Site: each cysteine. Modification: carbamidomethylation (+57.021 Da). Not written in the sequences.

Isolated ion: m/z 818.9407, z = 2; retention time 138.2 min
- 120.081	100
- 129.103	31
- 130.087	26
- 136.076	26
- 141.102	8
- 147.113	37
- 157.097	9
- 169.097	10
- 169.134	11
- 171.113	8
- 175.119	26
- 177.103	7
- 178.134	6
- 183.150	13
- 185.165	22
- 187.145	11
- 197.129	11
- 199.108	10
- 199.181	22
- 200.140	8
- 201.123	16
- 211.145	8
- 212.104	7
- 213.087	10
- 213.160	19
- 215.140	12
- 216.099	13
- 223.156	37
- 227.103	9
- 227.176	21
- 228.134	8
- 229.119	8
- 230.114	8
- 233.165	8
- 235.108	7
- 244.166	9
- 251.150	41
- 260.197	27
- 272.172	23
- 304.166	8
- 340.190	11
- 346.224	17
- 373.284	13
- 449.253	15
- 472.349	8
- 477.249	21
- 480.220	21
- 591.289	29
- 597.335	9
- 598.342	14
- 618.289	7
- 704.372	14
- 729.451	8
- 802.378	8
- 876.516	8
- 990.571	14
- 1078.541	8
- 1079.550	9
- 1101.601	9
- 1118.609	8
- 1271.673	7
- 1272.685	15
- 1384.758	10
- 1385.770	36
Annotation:
120.081	immonium F
129.103	a2
130.087	y1-NH3
147.113	y1
157.097	b2
260.197	y2
304.166	b3
373.284	y3
472.349	y4
729.451	y6
876.516	y7
990.571	y8
1101.601	y9-NH3
1118.609	y9
Peptide: VGFSQQNFEQVILK
Reliability: high
Mods: none; Chemical formula: C75H117N19O22; Theoretical neutral mass: 1635.8621 Da; Intensity explained: 30%; Backbone bonds with an ion: 10 of 13; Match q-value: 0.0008; Observed mass: 1635.867 Da; Specificity: one end was not made by the enzyme; Stretches of unproven order: V1-G2, S4-Q5, E9-Q10

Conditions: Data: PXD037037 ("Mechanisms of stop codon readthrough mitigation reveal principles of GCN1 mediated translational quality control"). Species in the dataset: Caenorhabditis elegans and Homo sapiens. Cleavage enzyme: trypsin. Fragmentation by HCD; spectra measured on Q Exactive HF.